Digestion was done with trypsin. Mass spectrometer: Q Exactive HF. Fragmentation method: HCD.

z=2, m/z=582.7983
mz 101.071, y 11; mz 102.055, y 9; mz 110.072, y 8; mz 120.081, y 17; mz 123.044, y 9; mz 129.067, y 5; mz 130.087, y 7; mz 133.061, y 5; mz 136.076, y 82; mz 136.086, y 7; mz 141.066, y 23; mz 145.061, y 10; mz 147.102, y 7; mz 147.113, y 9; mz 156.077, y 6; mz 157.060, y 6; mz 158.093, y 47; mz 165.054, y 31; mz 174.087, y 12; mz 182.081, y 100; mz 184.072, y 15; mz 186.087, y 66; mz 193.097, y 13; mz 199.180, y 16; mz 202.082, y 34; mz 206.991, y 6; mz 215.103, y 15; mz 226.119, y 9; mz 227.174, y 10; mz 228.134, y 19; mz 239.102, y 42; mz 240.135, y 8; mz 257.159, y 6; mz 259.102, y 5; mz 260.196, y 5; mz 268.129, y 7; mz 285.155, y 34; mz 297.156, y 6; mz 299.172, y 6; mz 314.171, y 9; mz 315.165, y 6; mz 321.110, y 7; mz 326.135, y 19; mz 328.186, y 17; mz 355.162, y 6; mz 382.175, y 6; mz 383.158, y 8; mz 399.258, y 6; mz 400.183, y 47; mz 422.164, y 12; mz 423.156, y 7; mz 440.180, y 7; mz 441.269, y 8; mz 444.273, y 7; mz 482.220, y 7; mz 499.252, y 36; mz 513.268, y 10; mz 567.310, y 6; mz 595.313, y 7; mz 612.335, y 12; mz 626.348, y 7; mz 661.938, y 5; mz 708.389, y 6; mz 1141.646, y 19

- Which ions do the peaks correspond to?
  y1 +Y: 182.081
y2 +G: 239.102
y3 +S: 326.135
y4 +N: 440.180
b2 +NA: 186.087
b3 +V: 285.155
b4 +D: 400.183
b5 +V: 499.252
b6 +I: 612.335
y4-H2O: 422.164
y4-NH3: 423.156
b3-NH3: 268.129
b4-H2O: 382.175
b4-NH3: 383.158
b5-NH3: 482.220
b6-NH3: 595.313
b7-NH3: 708.389
a2: 158.093
a3: 257.159
int SG: 145.061
int NS-CO: 174.087
int NS-H2O: 184.072
int II-CO: 199.180
int NS: 202.082
int VD: 215.103
int II: 227.174
int IN: 228.134
int NSG: 259.102
int INS-H2O: 297.156
int VDV: 314.171
int INS: 315.165
int DVI: 328.186
int DVII: 441.269
imm. Y: 136.076

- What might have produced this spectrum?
  NAVDVIINSGY
Confidence: firm
Alternatives: none in contention

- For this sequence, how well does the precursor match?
  The m/z calculates to 582.7984, so the error is -0.2 ppm.

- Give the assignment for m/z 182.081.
  That peak, m/z 182.081, is y1: the last residue (Y), charge 1+.